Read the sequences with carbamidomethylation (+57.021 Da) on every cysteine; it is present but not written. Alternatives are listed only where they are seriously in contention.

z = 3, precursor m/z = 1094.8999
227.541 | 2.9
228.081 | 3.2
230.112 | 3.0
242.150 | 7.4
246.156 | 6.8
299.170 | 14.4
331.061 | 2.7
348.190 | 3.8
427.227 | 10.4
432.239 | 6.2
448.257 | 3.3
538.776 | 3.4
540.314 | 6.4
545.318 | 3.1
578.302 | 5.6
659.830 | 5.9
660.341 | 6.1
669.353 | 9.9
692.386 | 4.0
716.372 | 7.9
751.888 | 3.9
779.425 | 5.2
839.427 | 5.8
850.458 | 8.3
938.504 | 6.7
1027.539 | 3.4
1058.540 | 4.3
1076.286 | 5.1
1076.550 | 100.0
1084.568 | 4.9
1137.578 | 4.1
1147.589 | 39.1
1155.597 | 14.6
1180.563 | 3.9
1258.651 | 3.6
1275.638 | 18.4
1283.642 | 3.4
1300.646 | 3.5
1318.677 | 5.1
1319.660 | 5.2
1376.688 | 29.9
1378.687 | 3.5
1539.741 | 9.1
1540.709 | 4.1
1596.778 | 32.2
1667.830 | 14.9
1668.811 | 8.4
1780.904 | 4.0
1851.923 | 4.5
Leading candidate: NALQLESTVAGAYIALAGYTQAPEASFLWAR, 99%
Formula: C150H228N38O45; Precursor error: +1.8 ppm; Share of listed intensity explained: 83%; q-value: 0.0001; Observed mass: 3281.678 Da; Residues whose order the peaks leave open: N1-L3, S7-A10, P23-E24, A30-R31
What each peak is:
- y2, 246.156
- y3, 432.239
- y4, 545.318
- y5, 692.386
- y6, 779.425
- y7, 850.458
- y9, 1076.550
- y9++, 538.776
- y10, 1147.589
- y11, 1275.638
- y12, 1376.688
- y13, 1539.741
- y14, 1596.778
- y15, 1667.830
- y16, 1780.904
- y17, 1851.923
- b3, 299.170
- b4, 427.227
- b5, 540.314
- b6, 669.353
- b10, 1027.539
- b11, 1084.568
- b12, 1155.597
- b13, 1318.677
- y9-H2O, 1058.540
- b8-H2O, 839.427
- b9-H2O, 938.504
- b12-H2O, 1137.578
- b13-H2O, 1300.646
- int(TQ), 230.112
- int(LQ), 242.150
- int(AYI), 348.190

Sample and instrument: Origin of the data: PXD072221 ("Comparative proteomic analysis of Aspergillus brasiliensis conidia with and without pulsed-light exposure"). Sample organism: Aspergillus brasiliensis CBS 101740. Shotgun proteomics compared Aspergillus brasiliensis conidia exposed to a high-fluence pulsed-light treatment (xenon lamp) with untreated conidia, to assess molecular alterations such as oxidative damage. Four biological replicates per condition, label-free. Recorded for this sample: strain: CBS 101740; material: conidia; treatment: pulsed light; dose: 1.24 J/cm2. The peptides result from digestion with trypsin. Instrument of acquisition: Q Exactive HF.